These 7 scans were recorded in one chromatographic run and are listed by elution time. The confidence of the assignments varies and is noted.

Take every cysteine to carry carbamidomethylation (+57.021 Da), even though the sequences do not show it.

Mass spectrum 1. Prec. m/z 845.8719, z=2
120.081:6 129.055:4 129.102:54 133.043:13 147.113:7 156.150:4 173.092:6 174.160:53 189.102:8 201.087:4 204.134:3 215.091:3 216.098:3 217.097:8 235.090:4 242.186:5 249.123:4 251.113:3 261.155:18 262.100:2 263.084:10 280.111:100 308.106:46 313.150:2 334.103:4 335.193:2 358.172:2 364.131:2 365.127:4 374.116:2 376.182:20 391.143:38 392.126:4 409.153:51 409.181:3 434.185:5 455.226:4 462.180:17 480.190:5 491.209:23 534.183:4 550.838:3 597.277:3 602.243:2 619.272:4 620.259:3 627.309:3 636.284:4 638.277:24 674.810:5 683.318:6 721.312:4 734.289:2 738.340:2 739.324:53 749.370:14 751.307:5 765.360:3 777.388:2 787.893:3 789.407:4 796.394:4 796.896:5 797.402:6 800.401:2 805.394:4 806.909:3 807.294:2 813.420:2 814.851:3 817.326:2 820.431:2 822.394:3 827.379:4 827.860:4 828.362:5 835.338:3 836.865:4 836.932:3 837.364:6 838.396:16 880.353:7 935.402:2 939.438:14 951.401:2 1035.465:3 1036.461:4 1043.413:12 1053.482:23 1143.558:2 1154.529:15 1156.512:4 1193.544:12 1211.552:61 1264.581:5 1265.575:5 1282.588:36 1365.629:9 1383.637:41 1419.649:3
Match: CFTAGTNTVTFN[+0.9840]DGGK - 99%
Modified residues: deamidation on N12
Calculated mass: 1689.7305 Da
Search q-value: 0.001
Order not fixed by the main ion series: C1-F2, T6-N7
Matched peaks: 120.081 immonium F, 129.102 y1-H2O, 133.043 a1, 147.113 y1, 173.092 TA internal, 204.134 y2, 216.098 TN internal, 249.123 FT internal, 261.155 y3, 280.111 a2, 308.106 b2, 358.172 y4-H2O, 376.182 y4, 391.143 b3-H2O, 409.153 b3, 462.180 b4-H2O, 480.190 b4, 491.209 y5, 597.277 y12-H2O^2+, 638.277 y6, 683.318 y14-H2O^2+, 721.312 y7-H2O, 734.289 b7-H2O, 739.324 y7, 835.338 b8-H2O, 836.865 prec-H2O^2+, 837.364 prec-NH3^2+, 838.396 y8, 939.438 y9, 1154.529 y11, 1193.544 y12-H2O, 1211.552 y12, 1264.581 y13-H2O, 1265.575 y13-H2O isotope, 1282.588 y13, 1365.629 y14-H2O, 1383.637 y14

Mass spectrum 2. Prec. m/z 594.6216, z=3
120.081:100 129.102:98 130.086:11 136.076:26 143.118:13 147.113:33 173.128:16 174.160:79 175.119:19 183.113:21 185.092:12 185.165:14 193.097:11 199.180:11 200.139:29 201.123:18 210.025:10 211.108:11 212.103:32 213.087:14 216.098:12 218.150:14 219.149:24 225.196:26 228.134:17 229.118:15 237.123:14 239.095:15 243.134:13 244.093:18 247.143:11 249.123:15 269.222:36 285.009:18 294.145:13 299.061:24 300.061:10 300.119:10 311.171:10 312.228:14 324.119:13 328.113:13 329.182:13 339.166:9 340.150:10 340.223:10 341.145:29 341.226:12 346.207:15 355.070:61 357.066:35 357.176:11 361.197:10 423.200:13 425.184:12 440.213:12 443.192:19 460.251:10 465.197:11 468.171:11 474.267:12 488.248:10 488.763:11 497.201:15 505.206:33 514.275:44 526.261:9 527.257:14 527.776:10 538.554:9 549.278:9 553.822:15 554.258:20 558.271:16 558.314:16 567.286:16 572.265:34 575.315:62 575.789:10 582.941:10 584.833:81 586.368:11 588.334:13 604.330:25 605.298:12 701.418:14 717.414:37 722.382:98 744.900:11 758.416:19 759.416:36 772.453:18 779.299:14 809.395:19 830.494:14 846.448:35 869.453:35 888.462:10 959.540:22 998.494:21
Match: QSIENPNEFFTQQAK at M+1 - 99%
Modified residues: none
Calculated mass: 1779.8428 Da
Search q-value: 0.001
Order not fixed by the main ion series: Q1-S2, E4-N5, P6-N7
Matched peaks: 120.081 immonium F, 129.102 y1-H2O, 130.086 y1-NH3, 147.113 y1, 200.139 y2-H2O, 201.123 y2-NH3, 216.098 b2, 218.150 y2, 311.171 b3-H2O, 329.182 b3, 339.166 IEN-H2O internal, 341.145 ENP internal, 346.207 y3, 357.176 IEN internal, 440.213 b4-H2O, 474.267 y4, 554.258 b5-H2O, 572.265 b5, 575.315 y5, 605.298 y10^2+, 722.382 y6, 869.453 y7, 998.494 y8

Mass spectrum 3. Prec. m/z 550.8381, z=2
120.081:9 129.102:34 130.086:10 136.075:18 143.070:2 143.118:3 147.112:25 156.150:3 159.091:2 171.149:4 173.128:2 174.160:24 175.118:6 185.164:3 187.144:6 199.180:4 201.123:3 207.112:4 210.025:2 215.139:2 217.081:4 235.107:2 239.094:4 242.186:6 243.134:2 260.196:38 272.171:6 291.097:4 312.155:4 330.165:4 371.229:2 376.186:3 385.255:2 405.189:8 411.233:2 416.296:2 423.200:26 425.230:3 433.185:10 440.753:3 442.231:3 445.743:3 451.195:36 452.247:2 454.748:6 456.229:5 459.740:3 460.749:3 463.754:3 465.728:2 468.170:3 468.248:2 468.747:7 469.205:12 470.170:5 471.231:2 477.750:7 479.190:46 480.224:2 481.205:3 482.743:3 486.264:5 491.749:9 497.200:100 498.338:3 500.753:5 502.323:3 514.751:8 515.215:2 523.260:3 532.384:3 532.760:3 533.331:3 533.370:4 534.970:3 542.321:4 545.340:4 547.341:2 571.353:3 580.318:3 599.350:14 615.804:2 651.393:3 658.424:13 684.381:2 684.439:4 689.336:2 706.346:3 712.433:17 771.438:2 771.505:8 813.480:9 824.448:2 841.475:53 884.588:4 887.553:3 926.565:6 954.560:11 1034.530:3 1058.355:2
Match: KLDEILELK - 90%
Modified residues: none
Calculated mass: 1099.6489 Da
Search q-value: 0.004
Order not fixed by the main ion series: K1-L2, D3-E4
Matched peaks: 129.102 y1-H2O, 130.086 y1-NH3, 147.112 y1, 242.186 b2, 260.196 y2, 371.229 y3-H2O, 468.248 b4-H2O, 486.264 b4, 502.323 y4, 542.321 prec-NH3^2+, 571.353 a5, 599.350 b5, 684.439 a6, 712.433 b6, 813.480 a7, 824.448 b7-NH3, 841.475 b7, 926.565 a8, 954.560 b8

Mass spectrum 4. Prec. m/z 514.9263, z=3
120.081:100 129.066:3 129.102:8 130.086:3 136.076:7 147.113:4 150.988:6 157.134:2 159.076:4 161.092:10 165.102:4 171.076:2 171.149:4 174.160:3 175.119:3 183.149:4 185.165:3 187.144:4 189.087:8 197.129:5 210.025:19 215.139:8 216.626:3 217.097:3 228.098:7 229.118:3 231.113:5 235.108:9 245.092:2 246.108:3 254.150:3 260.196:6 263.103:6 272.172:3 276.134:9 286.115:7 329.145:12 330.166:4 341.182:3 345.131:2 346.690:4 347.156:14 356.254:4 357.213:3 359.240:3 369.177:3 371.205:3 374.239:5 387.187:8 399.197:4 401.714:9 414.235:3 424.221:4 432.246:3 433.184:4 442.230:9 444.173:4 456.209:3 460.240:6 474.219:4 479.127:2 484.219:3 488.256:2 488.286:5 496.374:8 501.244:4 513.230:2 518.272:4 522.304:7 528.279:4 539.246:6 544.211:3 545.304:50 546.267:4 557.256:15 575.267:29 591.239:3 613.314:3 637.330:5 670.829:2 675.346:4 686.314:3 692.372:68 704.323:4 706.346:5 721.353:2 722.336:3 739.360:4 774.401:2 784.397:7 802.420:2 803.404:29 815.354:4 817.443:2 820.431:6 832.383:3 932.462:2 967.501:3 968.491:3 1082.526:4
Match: TSGTIDFQFGNNLK at M+1 - 99%
Modified residues: none
Calculated mass: 1540.7522 Da
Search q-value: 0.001
Order not fixed by the main ion series: T1-S2
Matched peaks: 120.081 immonium F, 129.102 y1-H2O, 130.086 y1-NH3, 147.113 y1, 159.076 GT internal, 161.092 a2, 171.076 b2-H2O, 187.144 TI-CO internal, 189.087 b2, 197.129 TI-H2O internal, 215.139 TI internal, 228.098 b3-H2O, 229.118 ID internal, 235.108 DF-CO internal, 246.108 b3, 260.196 y2, 263.103 DF internal, 276.134 FQ internal, 286.115 GNN internal, 329.145 b4-H2O, 330.166 TID internal, 346.690 y6^2+, 347.156 b4, 357.213 y3-NH3, 374.239 y3, 387.187 GTID internal, 399.197 GNNL internal, 432.246 a5, 433.184 FGNN internal, 442.230 b5-H2O, 460.240 b5, 488.286 y4, 528.279 y5-NH3, 545.304 y5, 557.256 b6-H2O, 575.267 b6, 675.346 y6-NH3, 692.372 y6, 704.323 b7-H2O, 722.336 b7, 803.404 y7-NH3, 820.431 y7, 832.383 b8-H2O, 967.501 y8, 1082.526 y9

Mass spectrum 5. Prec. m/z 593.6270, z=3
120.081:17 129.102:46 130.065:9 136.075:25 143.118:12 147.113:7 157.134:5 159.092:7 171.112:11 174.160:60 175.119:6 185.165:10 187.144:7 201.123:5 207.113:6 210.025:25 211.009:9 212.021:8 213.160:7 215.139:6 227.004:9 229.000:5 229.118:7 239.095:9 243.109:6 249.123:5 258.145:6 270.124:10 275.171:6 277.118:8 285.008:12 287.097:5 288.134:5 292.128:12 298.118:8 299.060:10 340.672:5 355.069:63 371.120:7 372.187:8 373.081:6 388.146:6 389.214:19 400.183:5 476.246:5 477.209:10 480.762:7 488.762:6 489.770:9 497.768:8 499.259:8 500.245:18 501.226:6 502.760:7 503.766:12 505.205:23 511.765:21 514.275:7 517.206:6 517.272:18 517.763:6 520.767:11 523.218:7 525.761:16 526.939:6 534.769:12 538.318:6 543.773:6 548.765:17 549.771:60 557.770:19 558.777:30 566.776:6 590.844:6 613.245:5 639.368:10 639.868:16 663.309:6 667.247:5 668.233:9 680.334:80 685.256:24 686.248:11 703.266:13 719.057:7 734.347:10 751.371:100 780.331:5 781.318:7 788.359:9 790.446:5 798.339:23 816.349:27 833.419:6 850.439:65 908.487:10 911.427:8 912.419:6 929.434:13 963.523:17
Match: EWTNN[+0.9840]GLIVAYQNQK - 70%; alternatively EWTN[+0.9840]NGLIVAYQNQK - 30%
Positional isomers that this scan does not fully resolve.
Matched peaks (top candidate): 129.102 y1-H2O, 136.075 immonium Y, 147.113 y1, 159.092 immonium W, 258.145 y2-NH3, 275.171 y2, 287.097 NN[+0.9840]G internal, 288.134 a2, 298.118 b2-H2O, 340.672 y5^2+, 372.187 y3-NH3, 388.146 TNN[+0.9840]G internal, 389.214 y3, 400.183 NN[+0.9840]GL internal, 477.209 AYQN internal, 499.259 y4-H2O, 500.245 y4-NH3, 517.206 WTNN[+0.9840] internal, 517.272 y4, 663.309 y5-NH3, 680.334 y5, 685.256 b6-H2O, 703.266 b6, 734.347 y6-NH3, 751.371 y6, 788.359 a7, 798.339 b7-H2O, 816.349 b7, 833.419 y7-NH3, 850.439 y7, 911.427 b8-H2O, 929.434 b8, 963.523 y8

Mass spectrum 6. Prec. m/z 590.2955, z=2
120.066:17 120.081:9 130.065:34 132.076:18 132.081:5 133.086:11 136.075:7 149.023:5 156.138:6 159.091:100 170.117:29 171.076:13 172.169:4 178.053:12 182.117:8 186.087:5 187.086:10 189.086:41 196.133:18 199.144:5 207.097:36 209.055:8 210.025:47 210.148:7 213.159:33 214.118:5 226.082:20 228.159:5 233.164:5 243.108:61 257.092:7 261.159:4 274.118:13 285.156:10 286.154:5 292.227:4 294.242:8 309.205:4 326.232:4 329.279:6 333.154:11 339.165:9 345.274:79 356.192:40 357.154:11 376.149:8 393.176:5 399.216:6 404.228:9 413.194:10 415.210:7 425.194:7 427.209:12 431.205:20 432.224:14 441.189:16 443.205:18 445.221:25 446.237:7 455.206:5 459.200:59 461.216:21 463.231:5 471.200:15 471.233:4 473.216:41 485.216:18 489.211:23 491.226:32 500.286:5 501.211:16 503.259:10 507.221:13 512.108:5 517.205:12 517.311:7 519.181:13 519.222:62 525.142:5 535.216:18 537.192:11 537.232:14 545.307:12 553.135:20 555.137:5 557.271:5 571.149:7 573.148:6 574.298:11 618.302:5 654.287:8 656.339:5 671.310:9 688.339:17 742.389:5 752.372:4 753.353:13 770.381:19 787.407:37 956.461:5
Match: NQLFANVWST - 99%
Modified residues: none
Calculated mass: 1178.5720 Da
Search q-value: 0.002
Order not fixed by the main ion series: N1-Q2
Matched peaks: 120.066 y1, 120.081 immonium F, 159.091 immonium W, 189.086 y2-H2O, 207.097 y2, 226.082 b2-NH3, 243.108 b2, 285.156 ANV internal, 333.154 FAN internal, 339.165 b3-NH3, 356.192 b3, 393.176 y3, 432.224 FANV internal, 446.237 LFAN internal, 471.233 ANVW internal, 503.259 b4, 557.271 b5-NH3, 574.298 b5, 671.310 b6-NH3, 688.339 b6, 770.381 b7-NH3, 787.407 b7, 956.461 b8-NH3

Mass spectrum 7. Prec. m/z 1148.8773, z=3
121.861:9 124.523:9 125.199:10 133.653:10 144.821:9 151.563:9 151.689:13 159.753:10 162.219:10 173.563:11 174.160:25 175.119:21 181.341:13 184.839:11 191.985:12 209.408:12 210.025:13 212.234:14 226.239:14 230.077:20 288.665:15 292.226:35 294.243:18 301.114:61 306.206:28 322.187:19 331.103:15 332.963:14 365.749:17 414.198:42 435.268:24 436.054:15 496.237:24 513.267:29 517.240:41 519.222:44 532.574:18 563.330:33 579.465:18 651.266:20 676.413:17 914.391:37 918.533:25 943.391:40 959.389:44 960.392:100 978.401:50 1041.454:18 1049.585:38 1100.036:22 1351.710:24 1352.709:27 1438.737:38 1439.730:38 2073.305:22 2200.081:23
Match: DNALVVDDATNDDNSVITMSSNTMELLQLFR at M+3 - 70%; alternatively DNALVVDDATN[+0.9840]DDNSVITMSSNTMELLQLFR at M+2 - 10%; alternatively DNALVVDDATNDDN[+0.9840]SVITMSSNTMELLQLFR at M+2 - 5%
Either deamidation, or the instrument picked a heavier isotope.
Matched peaks (top candidate): 175.119 y1, 230.077 b2, 301.114 b3, 322.187 y2, 414.198 b4, 435.268 y3, 496.237 b5-NH3, 513.267 b5, 563.330 y4, 676.413 y5, 918.533 y7, 1049.585 y8, 1100.036 y19^2+, 1351.710 y11, 1352.709 y11 isotope, 1438.737 y12, 1439.730 y12 isotope

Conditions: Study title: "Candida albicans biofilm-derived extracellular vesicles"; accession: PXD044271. Sample origin: Candida albicans. Sample details: strain: SC5314; material: biofilm-derived extracellular vesicles; medium: RPMI 1640 with HEPES; time: 48 h biofilm growth. Cleaved with trypsin. Data were collected on Q Exactive HF.